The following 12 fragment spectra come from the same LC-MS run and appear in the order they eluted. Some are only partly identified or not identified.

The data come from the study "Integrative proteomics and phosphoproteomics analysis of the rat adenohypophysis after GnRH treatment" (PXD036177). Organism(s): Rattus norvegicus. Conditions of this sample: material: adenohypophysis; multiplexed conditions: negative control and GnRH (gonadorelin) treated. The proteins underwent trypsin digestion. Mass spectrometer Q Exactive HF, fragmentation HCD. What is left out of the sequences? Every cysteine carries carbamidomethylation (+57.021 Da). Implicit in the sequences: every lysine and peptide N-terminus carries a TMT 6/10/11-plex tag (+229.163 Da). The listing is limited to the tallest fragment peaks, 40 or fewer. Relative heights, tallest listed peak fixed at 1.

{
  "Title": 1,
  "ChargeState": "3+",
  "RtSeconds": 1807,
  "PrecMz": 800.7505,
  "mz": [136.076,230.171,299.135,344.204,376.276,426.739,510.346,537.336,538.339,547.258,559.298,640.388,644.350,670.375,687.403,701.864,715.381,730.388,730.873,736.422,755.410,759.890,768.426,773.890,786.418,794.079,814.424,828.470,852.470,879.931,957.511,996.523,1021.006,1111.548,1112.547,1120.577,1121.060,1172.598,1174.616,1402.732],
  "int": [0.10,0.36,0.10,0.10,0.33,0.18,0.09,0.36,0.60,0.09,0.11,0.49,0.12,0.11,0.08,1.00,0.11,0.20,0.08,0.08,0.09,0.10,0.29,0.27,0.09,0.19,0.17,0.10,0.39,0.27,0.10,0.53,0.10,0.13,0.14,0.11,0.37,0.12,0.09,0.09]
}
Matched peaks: 701.864 b11²⁺, 996.523 y7, 640.388 y3, 852.470 y5, 230.171 whole tag, 376.276 y1, 879.931 b15²⁺, 773.890 b13²⁺, 794.079 precursor-H2O³⁺, 426.739 y5²⁺, 1112.547 y8 M+1, 1111.548 y8, 644.350 b10²⁺, 559.298 b8²⁺, 670.375 b4-NH3, 136.076 imm Y, 344.204 b4²⁺, 1402.732 b11, 755.410 y4, 687.403 b4
What it could be:
1. ETARPGFEAVDGSPDTYK picked at isotope +2, probability 90%
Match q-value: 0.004

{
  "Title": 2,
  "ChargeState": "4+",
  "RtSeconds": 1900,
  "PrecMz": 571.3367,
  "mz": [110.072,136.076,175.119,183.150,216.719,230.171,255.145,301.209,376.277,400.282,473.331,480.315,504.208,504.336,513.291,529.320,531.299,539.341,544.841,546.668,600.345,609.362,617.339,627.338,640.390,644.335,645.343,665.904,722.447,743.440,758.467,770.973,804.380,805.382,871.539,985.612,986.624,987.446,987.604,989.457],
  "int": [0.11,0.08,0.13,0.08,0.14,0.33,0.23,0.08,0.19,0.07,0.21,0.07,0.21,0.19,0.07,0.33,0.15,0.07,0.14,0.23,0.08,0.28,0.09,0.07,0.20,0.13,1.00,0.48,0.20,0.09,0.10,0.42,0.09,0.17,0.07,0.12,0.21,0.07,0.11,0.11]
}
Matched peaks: 645.343 b4, 665.904 y7²⁺, 770.973 y9²⁺, 230.171 whole tag, 609.362 y6²⁺, 546.668 y10³⁺, 473.331 y2, 722.447 y8²⁺, 376.277 y1, 531.299 b3, 544.841 y5²⁺, 480.315 y4²⁺, 513.291 b3-H2O, 627.338 b4-H2O
What it could be:
1. EATNPPIIQ[+0.9840]EEKPK, probability 99%
Error: +1.7 ppm
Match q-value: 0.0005

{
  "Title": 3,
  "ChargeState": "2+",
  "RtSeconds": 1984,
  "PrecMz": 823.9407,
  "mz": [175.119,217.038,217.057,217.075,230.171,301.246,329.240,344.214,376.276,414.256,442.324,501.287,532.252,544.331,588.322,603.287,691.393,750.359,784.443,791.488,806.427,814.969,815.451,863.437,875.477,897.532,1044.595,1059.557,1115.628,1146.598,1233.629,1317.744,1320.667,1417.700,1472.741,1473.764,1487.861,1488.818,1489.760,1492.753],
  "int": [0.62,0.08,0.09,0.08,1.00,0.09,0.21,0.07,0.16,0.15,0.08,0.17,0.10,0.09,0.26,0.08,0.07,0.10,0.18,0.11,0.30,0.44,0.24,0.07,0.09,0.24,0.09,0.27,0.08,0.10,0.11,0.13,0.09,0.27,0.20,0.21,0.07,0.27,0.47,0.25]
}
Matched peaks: 230.171 whole tag, 175.119 y1, 1059.557 y10, 588.322 b4, 897.532 b7, 1472.741 b13, 784.443 b6, 501.287 b3, 414.256 b2, 1233.629 y12, 750.359 y7, 532.252 y5, 1146.598 y11, 1044.595 b8, 1320.667 y13, 1115.628 b9, 603.287 y6, 863.437 y8
What it could be:
1. PSSSPVIFAGGQDR, probability 99%
Error: +2.5 ppm
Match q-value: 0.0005

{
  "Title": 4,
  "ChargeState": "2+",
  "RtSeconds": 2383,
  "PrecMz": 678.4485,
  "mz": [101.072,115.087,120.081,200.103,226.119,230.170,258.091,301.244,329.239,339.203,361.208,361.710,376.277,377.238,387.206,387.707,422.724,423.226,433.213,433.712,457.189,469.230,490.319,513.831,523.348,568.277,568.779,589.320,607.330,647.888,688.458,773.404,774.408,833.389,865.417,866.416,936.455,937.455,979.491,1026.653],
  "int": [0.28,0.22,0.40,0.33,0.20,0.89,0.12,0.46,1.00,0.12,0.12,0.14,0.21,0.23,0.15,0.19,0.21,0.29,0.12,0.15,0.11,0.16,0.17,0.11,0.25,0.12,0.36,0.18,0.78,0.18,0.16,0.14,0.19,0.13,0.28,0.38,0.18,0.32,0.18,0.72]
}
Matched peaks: 329.239 b1, 230.170 whole tag, 1026.653 y7, 301.244 a1, 101.072 imm Q, 376.277 y1, 490.319 y2, 688.458 y4, 339.203 int PQI, 513.831 y7²⁺
What it could be:
1. VPQIVVNK picked at isotope +1, probability 95%
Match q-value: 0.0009

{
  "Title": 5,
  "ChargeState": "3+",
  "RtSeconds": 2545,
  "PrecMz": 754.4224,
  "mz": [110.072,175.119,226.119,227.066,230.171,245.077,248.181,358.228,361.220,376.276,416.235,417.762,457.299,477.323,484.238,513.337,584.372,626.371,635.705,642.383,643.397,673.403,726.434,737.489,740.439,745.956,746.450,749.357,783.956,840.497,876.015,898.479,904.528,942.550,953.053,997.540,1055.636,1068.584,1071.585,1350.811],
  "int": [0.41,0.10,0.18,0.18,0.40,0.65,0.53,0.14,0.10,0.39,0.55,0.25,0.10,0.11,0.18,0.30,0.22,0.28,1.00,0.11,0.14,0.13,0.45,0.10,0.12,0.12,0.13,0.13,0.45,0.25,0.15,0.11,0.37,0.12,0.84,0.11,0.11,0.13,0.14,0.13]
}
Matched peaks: 110.072 imm H, 230.171 whole tag, 358.228 b1, 1068.584 y10, 942.550 b6, 997.540 y9, 1055.636 b7, 898.479 y8, 175.119 y1
What it could be:
1. QLTLEQLHAVEISAVHSR picked at isotope +1, probability 65%

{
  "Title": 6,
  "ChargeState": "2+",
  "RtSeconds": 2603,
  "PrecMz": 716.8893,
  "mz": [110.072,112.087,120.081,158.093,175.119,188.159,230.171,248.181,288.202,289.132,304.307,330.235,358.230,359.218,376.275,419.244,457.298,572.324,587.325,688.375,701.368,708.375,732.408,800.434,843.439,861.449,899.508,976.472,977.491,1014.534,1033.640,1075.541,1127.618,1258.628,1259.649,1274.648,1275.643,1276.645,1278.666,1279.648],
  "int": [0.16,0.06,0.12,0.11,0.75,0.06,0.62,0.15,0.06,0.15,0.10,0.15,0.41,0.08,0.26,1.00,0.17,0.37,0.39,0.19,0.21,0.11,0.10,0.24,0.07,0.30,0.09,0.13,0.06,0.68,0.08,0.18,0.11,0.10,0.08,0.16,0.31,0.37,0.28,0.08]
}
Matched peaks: 419.244 y3, 175.119 y1, 1014.534 b7, 230.171 whole tag, 358.230 b1, 572.324 b3, 861.449 y7, 800.434 b5, 701.368 b4, 1075.541 y9, 457.298 b2, 289.132 y2-NH3, 330.235 a1, 976.472 y8, 1127.618 b8, 158.093 y1-NH3, 708.375 precursor-NH3²⁺, 732.408 y6, 899.508 b6, 843.439 y7-H2O, 112.087 imm R-NH3
What it could be:
1. QVDEVVDIMR, probability 99%
Error: +3.2 ppm
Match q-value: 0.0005

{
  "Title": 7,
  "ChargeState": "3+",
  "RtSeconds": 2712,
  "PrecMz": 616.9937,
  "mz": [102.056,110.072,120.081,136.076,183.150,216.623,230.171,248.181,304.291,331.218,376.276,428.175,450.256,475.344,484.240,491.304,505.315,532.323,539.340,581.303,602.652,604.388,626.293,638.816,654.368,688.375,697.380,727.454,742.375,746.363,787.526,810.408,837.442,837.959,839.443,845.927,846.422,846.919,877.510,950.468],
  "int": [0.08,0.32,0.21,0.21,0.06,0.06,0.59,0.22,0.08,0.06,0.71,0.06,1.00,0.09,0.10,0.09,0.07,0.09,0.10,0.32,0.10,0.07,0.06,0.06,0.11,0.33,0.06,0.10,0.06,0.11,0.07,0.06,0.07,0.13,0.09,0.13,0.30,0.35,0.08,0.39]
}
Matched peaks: 376.276 y1, 230.171 whole tag, 688.375 b4, 581.303 y8²⁺, 120.081 imm F, 877.510 y6, 102.056 imm E, 505.315 y2, 331.218 b1, 638.816 y9²⁺
What it could be:
1. TLEDFDLGTTEK, carrying a sodium ion in place of a proton (+21.982 Da) at an undetermined site, probability 90%

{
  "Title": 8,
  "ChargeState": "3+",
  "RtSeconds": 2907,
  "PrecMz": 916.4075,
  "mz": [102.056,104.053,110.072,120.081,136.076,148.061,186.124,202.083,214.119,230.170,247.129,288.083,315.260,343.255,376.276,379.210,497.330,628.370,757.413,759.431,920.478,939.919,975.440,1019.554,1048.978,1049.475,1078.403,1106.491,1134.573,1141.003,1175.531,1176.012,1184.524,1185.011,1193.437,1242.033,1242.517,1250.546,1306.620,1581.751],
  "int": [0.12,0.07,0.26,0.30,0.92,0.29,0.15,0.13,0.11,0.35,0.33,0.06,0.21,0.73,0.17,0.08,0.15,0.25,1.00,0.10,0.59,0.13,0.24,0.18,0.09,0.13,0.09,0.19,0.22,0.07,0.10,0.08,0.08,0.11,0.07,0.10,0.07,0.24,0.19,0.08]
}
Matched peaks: 757.413 b5, 136.076 imm Y, 343.255 b1, 920.478 b6, 230.170 whole tag, 247.129 y2, 120.081 imm F, 148.061 y1, 110.072 imm H, 628.370 b4, 1250.546 b20²⁺, 975.440 b15²⁺, 1134.573 b8, 315.260 a1, 1106.491 b17²⁺, 1306.620 b10, 1019.554 b7, 186.124 int NV-CO, 497.330 b3, 202.083 int SN, 1049.475 b16²⁺ M+1, 939.919 b14²⁺, 102.056 imm E, 1185.011 b19-NH3²⁺, 214.119 int NV, 1242.033 b20-NH3²⁺, 1048.978 b16²⁺, 1581.751 b12, 1184.524 b19-H2O²⁺, 104.053 imm M, 1141.003 b18-H2O²⁺, 288.083 int DGD
What it could be:
1. LPGMEYVDGDFQCHAFDSSNVE picked at isotope +1, probability 99%
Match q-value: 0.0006

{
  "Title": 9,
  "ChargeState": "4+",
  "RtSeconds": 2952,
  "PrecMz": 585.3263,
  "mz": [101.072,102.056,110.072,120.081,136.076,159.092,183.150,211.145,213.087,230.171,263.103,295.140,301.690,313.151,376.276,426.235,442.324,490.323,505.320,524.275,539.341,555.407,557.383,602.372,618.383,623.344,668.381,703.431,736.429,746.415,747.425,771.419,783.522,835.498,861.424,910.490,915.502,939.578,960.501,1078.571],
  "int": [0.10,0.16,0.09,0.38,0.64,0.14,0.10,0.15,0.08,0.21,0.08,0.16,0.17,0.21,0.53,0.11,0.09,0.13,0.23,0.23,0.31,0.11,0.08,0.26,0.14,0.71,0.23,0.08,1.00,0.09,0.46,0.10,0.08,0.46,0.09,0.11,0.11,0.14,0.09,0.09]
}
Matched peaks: 736.429 b4, 623.344 b3, 136.076 imm Y, 376.276 y1, 835.498 b5, 602.372 y3, 505.320 y2, 524.275 b2, 313.151 int PSQ, 230.171 whole tag, 301.690 y3²⁺, 295.140 int PSQ-H2O, 102.056 imm E, 426.235 int PSQL, 915.502 y6, 101.072 imm Q, 1078.571 y7, 213.087 int T[-18.0106]E
What it could be:
1. YMVLVPSQLYT[-18.0106]ETPEK, probability 55%
2. YMVLVPSQLYTE[-18.0106]TPEK, probability 20%
3. YMVLVPSQLYTET[-18.0106]PEK, probability 15%

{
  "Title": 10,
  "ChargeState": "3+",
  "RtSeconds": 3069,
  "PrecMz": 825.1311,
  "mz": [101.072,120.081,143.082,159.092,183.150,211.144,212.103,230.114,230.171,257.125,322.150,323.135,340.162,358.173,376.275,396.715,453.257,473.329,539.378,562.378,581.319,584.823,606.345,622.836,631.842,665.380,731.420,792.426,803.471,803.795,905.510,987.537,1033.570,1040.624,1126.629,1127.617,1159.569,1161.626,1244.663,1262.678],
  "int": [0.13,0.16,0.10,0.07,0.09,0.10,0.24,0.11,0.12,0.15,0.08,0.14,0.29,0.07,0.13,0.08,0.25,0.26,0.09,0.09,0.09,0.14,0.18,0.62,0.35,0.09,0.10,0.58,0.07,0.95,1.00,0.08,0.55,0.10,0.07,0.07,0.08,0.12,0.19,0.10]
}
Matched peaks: no assignments
What it could be: unidentified

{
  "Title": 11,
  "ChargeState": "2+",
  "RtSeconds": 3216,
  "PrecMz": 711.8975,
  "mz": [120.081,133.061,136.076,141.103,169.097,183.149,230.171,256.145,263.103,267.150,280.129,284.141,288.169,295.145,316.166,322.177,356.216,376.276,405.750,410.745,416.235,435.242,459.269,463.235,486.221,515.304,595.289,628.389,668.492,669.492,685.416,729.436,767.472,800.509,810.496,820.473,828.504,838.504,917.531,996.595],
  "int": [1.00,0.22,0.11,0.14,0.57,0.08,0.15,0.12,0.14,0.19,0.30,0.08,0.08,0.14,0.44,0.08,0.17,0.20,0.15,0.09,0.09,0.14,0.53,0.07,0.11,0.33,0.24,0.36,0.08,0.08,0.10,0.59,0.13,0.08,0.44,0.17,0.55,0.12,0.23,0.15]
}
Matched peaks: 120.081 imm F, 729.436 b5, 169.097 int PA, 828.504 b6, 810.496 b6-H2O, 316.166 int PAF, 628.389 b4, 515.304 b3, 280.129 y2, 595.289 y5, 133.061 y1, 267.150 int FF-CO, 230.171 whole tag, 996.595 b8, 263.103 y2-NH3, 295.145 int FF, 141.103 int PA-CO, 416.235 b2, 800.509 a6, 463.235 int PAFF
What it could be:
1. DAVITVPAFFN, probability 99%
Error: +3.3 ppm
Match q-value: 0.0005

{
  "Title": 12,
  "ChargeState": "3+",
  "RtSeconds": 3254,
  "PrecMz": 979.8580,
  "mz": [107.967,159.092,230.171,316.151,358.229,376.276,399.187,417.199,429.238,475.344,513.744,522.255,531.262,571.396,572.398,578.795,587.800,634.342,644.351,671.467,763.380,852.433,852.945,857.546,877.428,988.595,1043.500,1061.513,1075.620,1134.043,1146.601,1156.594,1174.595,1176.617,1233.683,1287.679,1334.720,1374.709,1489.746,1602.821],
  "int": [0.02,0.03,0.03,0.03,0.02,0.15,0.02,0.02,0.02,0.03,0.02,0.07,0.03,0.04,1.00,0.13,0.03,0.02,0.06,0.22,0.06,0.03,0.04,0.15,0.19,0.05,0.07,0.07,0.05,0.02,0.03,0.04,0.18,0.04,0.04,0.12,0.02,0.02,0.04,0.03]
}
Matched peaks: 572.398 y3, 671.467 y4, 877.428 b5, 1174.595 b8, 376.276 y1, 857.546 y5, 1287.679 b9, 1061.513 b7, 1043.500 b7-H2O, 763.380 b4, 988.595 y6, 1075.620 y7, 1156.594 b8-H2O, 1489.746 b11, 1233.683 y9, 159.092 imm W, 1602.821 b12, 1146.601 a8, 230.171 whole tag, 316.151 int ISD, 475.344 y2, 634.342 b3, 1374.709 b10, 417.199 int MWV, 358.229 b1, 429.238 int IISD
What it could be:
1. QFEENPSIISDLTGTSMWVPVK picked at isotope +1, probability 99%
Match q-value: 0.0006